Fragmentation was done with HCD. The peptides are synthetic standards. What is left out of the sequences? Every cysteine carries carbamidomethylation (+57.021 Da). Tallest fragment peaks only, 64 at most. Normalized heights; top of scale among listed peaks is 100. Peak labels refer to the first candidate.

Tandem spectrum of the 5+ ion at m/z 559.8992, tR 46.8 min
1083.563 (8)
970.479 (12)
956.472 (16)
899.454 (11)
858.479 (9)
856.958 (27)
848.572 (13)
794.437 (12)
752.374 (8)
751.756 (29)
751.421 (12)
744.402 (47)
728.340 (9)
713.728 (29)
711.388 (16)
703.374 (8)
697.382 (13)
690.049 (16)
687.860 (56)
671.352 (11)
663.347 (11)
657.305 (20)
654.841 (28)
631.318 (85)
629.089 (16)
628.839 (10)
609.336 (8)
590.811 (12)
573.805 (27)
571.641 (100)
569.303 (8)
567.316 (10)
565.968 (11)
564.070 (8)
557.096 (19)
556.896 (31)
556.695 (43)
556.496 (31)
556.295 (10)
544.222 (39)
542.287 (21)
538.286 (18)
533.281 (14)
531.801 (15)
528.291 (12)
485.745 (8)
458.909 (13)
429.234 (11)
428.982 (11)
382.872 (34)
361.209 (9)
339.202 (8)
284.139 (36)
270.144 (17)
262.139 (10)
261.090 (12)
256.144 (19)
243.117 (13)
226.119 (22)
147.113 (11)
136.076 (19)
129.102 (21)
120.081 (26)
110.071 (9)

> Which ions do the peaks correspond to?
147.113	y1 +K
262.139	y2 +D
361.209	y3 +V
569.303	y5 +AH
538.286	y9^2+
573.805	y10^2+ +A
382.872	y10^3+
631.318	y11^2+ +D
687.860	y12^2+ +I
458.909	y12^3+
744.402	y13^2+ +L
856.958	y15^2+ +PQ
571.641	y15^3+
609.336	y16^3+ +L
690.049	y18^3+ +NK
713.728	y19^3+ +A
751.421	y20^3+ +I
794.437	y21^3+ +E
284.139	b2 +PW
544.222	b4 +ME
657.305	b5 +I
728.340	b6 +A
970.479	b8 +NK
485.745	b8^2+
1083.563	b9 +L
542.287	b9^2+
590.811	b10^2+ +P
654.841	b11^2+ +Q
711.388	b12^2+ +L
129.102	y1-H2O
533.281	b9-H2O^2+
256.144	a2
556.295	precursor-H2O^5+
556.496	precursor-NH3^5+
226.119	int PQ
261.090	int ME
339.202	int LPQ
567.316	int PQLID
110.071	H immonium
556.695	precursor-NH3^5+ M+1
556.896	precursor-NH3^5+ M+2
557.096	precursor-NH3^5+ M+3
751.756	y20^3+ M+1

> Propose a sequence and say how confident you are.
PWMEIANKLPQLIDAHQLQAHVDK
How sure: 99%
Other contenders: -

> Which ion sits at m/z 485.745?
At m/z 485.745 the ion is b8^2+, which denotes the first 8 residues (PWMEIANK), charge 2+.

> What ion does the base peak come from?
At m/z 571.641 the ion is y15^3+, which denotes the last 15 residues (PQLIDAHQLQAHVDK), charge 3+.

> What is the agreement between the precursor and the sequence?
By calculation the m/z is 559.8990, which means an error of +0.3 ppm.

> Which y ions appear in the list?
y1, y2, y3, y5, y9, y10, y11, y12, y13, y15, y16, y18, y19, y20 and y21.